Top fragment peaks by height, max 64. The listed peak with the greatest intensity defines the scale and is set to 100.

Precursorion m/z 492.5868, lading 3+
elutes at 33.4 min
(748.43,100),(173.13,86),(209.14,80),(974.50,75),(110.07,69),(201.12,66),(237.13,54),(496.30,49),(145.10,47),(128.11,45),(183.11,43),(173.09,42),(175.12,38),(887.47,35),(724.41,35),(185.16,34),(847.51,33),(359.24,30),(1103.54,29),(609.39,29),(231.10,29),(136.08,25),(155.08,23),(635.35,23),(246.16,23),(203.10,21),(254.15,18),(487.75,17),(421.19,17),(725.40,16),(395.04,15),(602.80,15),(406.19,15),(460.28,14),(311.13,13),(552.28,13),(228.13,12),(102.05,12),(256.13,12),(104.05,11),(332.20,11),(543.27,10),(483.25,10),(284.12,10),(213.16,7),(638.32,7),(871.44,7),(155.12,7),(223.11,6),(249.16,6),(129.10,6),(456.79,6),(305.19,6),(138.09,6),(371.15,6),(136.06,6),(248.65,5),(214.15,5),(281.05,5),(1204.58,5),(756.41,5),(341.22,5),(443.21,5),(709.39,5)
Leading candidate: VTATESYDIHIAR
Confidence in the match: 99%
Modifications: none
Molecular formula: C64H102N18O22
Mass error: -2.1 ppm
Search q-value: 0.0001
Source protein: U3 small nucleolar RNA-associated protein 22 (UTP22, P53254)
Protein positions: 80-92
Organism: Saccharomyces cerevisiae
Order taken from the database: V1-T2
Interpreted peaks: 175.12: y1 +R; 246.16: y2 +A; 359.24: y3 +I; 496.30: y4 +H; 248.65: y4++; 609.39: y5 +I; 305.19: y5++; 724.41: y6 +D; 887.47: y7 +Y; 974.50: y8 +S; 487.75: y8++; 1103.54: y9 +E; 552.28: y9++; 602.80: y10++ +T; 638.32: y11++ +A; 201.12: b2 +VT; 543.27: y9-H2O++; 183.11: b2-H2O; 254.15: b3-H2O; 173.13: a2; 145.10: internal TA-CO; 155.08: internal TA-H2O; 173.09: internal TA; 203.10: internal TE-CO; 231.10: internal TE; 102.05: imm(E); 110.07: imm(H); 136.08: imm(Y)

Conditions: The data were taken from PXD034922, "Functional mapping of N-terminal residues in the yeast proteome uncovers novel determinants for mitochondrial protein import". The sample derives from Saccharomyces cerevisiae. Experimental condition: strain: BY4741; material: cells; genotype: NAT3-protein A tagged; treatment: bait Nat3p (NatB); extract: IgG affinity purification of translating ribosomes (sel-TRAP). The protein sample was treated with trypsin for digestion. MS2 spectra: HCD, acquired on Q Exactive.